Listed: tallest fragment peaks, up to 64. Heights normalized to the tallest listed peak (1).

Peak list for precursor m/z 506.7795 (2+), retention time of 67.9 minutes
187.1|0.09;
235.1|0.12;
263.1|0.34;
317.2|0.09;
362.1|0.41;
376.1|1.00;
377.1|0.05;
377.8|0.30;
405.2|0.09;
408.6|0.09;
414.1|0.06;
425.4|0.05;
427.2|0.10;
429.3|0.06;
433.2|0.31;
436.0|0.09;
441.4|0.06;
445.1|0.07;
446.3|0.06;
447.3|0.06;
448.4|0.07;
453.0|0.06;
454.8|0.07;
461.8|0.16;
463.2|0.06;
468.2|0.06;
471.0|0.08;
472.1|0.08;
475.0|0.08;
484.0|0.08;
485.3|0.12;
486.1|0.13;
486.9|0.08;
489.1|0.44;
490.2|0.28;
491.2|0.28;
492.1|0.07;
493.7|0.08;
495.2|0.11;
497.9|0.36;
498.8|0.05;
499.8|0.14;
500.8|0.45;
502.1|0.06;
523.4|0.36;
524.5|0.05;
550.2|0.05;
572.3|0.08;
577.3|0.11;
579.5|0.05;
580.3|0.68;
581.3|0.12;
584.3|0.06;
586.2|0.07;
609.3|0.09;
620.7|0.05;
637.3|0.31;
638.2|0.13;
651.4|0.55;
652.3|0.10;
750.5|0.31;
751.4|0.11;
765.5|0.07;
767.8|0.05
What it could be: {"MMVAGFK[+229.1629]": "99%"}
Bond coverage: 6 of 6
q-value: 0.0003
Taxon: Homo sapiens
Residues the ladder does not order: none
Annotation: [(523.4, "y_2 +FK[+229.1629]"), (580.3, "y_3 +G"), (651.4, "y_4 +A"), (750.5, "y_5 +V"), (441.4, "y_6^2 +M"), (263.1, "b_2 +MM"), (362.1, "b_3 +V"), (433.2, "b_4 +A"), (637.3, "b_6 +GF"), (472.1, "b_5-H2O"), (235.1, "a_2"), (405.2, "a_4"), (376.1, "y_5^2 or y_1"), (497.9, "precursor-H2O^2"), (524.5, "y_2 M+1"), (581.3, "y_3 M+1"), (638.2, "b_6 M+1"), (652.3, "y_4 M+1"), (751.4, "y_5 M+1")]

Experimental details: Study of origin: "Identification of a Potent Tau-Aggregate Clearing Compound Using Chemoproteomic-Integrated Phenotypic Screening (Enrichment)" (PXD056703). The biological source of the sample is Homo sapiens. Experimental condition: strain: SH-SY5Y; material: cell lysate; extract: streptavidin enrichment of probe-labelled proteins. The peptides come from proteins digested with trypsin. Acquisition: CID on Orbitrap Fusion Lumos. Fragments were measured at unit resolution, so match them within 0.5 m/z.